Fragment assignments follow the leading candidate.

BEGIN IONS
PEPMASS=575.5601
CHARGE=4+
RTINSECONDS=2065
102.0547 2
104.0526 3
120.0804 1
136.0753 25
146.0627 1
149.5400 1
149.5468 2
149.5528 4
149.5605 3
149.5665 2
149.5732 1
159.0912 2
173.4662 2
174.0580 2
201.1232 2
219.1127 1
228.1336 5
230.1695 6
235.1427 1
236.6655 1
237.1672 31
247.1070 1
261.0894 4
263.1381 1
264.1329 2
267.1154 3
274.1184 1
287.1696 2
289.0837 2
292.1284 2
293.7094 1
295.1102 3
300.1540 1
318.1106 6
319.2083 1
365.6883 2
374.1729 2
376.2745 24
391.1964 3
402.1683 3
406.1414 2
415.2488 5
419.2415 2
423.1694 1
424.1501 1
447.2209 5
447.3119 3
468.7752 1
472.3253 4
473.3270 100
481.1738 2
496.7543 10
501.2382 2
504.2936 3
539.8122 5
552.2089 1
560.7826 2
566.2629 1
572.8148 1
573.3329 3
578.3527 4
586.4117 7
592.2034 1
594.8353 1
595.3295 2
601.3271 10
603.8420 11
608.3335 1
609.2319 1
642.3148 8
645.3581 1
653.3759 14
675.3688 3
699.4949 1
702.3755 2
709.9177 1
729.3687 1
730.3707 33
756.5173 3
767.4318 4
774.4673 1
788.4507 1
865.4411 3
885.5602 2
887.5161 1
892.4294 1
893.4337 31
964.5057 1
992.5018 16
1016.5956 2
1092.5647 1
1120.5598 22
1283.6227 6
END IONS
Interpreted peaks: 102.05: immonium E, 104.05: immonium M, 136.08: immonium Y, 159.09: immonium W, 228.13: int(VQ), 230.17: whole tag, 235.14: int(YV-CO), 237.17: y2++, 261.09: int(ME), 263.14: int(YV), 264.13: int(QY-CO), 267.12: int(YM-CO), 292.13: int(QY), 293.71: y3++, 295.11: int(YM), 300.15: int(EGL), 318.11: int(MEG), 376.27: y1, 391.20: int(YVQ), 406.14: int(YME-H2O), 415.25: b2, 423.17: int(QYM), 424.15: int(YME), 473.33: y2, 481.17: int(YMEG), 552.21: int(QYME), 573.33: a3, 586.41: y3, 601.33: b3, 645.36: y9-H2O++, 699.49: y4, 702.38: a4, 730.37: b4, 756.52: y5, 865.44: a5, 885.56: y6, 893.43: b5, 964.51: a6, 992.50: b6, 1016.60: y7, 1092.56: a7, 1120.56: b7, 1283.62: b8
Top candidate: (tmt)-ANWEYVQYMEGLLPK(tmt)
Confidence in the match: 99%
Could also be: none close
Elemental formula: C102[13C]8H165N21[15N]2O28S; Theoretical neutral mass: 2298.2124 Da; Error: -0.5 ppm; Intensity explained: 74%; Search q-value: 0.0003; Protein match: Dl-glycerol-3-phosphatase-like protein (CTHT_0059930, G0SEW4); Location: 74-88; Species: Chaetomium thermophilum; Residues whose order the peaks leave open: A1-N2

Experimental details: The sample was obtained from Thermochaetoides thermophila. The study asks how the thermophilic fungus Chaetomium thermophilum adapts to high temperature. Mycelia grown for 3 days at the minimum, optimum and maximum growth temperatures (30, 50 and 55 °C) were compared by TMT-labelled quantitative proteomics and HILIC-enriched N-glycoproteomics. The sample: strain: CGMCC 3.17990; material: mycelium; medium: CCM medium; time: 3 days growth; temperature: 30, 50 and 55 °C mixed in one TMT set; fraction: 13. The protease here was trypsin. Tandem mass spectra were obtained on Q Exactive Plus by means of HCD fragmentation.